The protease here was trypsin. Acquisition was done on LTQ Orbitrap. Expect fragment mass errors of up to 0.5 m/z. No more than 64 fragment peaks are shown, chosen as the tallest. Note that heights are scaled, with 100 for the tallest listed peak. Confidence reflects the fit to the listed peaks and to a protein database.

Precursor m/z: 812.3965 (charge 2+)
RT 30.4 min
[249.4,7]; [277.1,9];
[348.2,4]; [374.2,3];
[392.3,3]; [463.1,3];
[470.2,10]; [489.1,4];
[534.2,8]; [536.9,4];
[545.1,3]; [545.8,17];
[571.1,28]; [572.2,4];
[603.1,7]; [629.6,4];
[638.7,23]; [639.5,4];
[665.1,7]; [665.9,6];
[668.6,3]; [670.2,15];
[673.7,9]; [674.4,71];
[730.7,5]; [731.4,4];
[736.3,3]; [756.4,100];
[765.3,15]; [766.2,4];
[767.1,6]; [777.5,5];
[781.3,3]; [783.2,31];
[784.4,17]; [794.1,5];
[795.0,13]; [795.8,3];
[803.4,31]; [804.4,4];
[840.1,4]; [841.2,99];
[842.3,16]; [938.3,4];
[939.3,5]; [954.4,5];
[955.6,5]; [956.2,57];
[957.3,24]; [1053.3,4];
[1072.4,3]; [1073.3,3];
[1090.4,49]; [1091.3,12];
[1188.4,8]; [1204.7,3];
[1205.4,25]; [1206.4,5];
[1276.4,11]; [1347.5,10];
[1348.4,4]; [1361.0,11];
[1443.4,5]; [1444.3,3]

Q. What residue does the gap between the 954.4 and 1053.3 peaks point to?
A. The gap is 98.9, which matches valine (V), residue mass 99.1.

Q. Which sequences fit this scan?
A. YLAADK[Label:13C(6)]DGNVTC[Carbamidomethyl]ER[Label:13C(6)]
Estimated probability: 99%

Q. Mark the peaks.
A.
* 841.2 = y7
* 674.4 = y12 2+
* 956.2 = y8
* 1090.4 = y9
* 783.2 = b7
* 803.4 = precursor-H2O 2+
* 571.1 = y4
* 1205.4 = y10
* 957.3 = y8 isotope
* 638.7 = y11 2+
* 545.8 = y9 2+
* 842.3 = y7 isotope
* 670.2 = y5
* 765.3 = b7-H2O
* 1091.3 = y9 isotope
* 1276.4 = y11
* 470.2 = y3
* 1347.5 = y12
* 277.1 = b2
* 534.2 = b5
* 1188.4 = y10-NH3
* 603.1 = y10 2+
* 1443.4 = b13
* 954.4 = b9
* 730.7 = y13 2+
* 1206.4 = y10 isotope
* 939.3 = y8-NH3
* 572.2 = y4 isotope
* 938.3 = y8-H2O
* 1348.4 = y12 isotope
* 1053.3 = b10
* 348.2 = b3
* 1072.4 = y9-H2O
* 1444.3 = b13 isotope

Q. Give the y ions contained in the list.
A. y3, y4, y5, y7, y8, y9, y10, y11, y12 and y13.